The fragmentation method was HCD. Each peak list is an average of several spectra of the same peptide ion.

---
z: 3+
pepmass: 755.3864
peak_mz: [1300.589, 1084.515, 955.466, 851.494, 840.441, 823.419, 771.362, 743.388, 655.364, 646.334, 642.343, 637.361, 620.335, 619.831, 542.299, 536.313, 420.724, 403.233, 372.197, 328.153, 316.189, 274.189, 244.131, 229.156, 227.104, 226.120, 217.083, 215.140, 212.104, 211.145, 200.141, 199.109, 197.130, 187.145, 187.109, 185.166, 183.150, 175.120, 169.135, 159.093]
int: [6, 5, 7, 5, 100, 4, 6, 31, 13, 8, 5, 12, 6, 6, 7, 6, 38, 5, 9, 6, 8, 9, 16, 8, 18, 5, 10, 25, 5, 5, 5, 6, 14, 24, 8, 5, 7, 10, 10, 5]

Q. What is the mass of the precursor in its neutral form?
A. It is 2263.137 Da, since (m/z − 1.00728) × 3 gives that value.

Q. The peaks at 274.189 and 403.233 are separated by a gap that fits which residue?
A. For a gap of 129.044, the match is glutamate (E), with residue mass 129.043.

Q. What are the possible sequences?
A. TLTPEIPVLSEEDPPGWEVR (high, 99%)

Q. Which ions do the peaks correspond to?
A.
840.441: y7
420.724: y7++
743.388: y6
215.140: b2
187.145: a2
227.104: internal PE
197.130: b2-H2O
655.364: b6
637.361: b6-H2O
175.120: y1
217.083: internal SE
372.197: y6++
274.189: y2
316.189: b3
646.334: y5
955.466: y8
183.150: internal IP-CO
1300.589: y11
536.313: internal PEIPV
199.109: internal TP
328.153: internal TPE
211.145: internal IP
159.093: immonium W
1084.515: y9
403.233: y3
851.494: b8
823.419: y7-NH3

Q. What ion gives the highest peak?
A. The peak at m/z 840.441 is y7: the last 7 residues (PPGWEVR), charge 1+.

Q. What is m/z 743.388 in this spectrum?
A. What appears at m/z 743.388 is y6, namely the last 6 residues (PGWEVR), charge 1+.

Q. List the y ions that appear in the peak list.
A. y1, y2, y3, y5, y6, y7, y8, y9 and y11.

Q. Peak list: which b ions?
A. b2, b3, b6 and b8.